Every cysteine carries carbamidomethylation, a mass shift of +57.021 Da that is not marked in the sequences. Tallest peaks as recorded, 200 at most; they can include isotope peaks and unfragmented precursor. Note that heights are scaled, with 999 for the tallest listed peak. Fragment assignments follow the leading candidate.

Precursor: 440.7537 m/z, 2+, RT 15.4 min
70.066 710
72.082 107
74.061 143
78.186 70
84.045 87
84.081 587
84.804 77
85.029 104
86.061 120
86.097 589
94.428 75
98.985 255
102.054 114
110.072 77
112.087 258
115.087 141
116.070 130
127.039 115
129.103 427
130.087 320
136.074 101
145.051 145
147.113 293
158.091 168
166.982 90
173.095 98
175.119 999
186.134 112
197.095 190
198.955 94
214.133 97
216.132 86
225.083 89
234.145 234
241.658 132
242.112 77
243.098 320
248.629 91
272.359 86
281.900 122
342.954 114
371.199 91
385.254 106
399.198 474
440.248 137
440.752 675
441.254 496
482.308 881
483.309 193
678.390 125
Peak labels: 175.119 [y1 +R], 385.254 [y3 +PI], 482.308 [y4 +P], 241.658 [y4++], 243.098 [b2 +P[Oxidation]E], 399.198 [b3 +R], 248.629 [b4++ +P], 158.091 [y1-NH3], 86.061 [a1], 371.199 [a3], 440.752 [p++], 70.066 [imm(P)], 84.045 [imm(E-H2O)], 86.097 [imm(L/I)], 102.054 [imm(E)], 112.087 [imm(R-NH3)], 441.254 [p++ 13C], 483.309 [y4 13C]
Peptide call: P[Oxidation]ERPPIR (0.30)
Neutral mass: 879.493 Da

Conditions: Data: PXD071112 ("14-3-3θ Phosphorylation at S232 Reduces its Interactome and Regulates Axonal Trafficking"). Origin (species): Mus musculus. Sample details: material: cerebral cortex; genotype: 14-3-3θ S232A knock-in; sex: female; time: 3 months of age; extract: anti-14-3-3θ immunoprecipitation. Digestion of the proteins employed trypsin. MS2 spectra: HCD, acquired on LTQ Orbitrap Velos.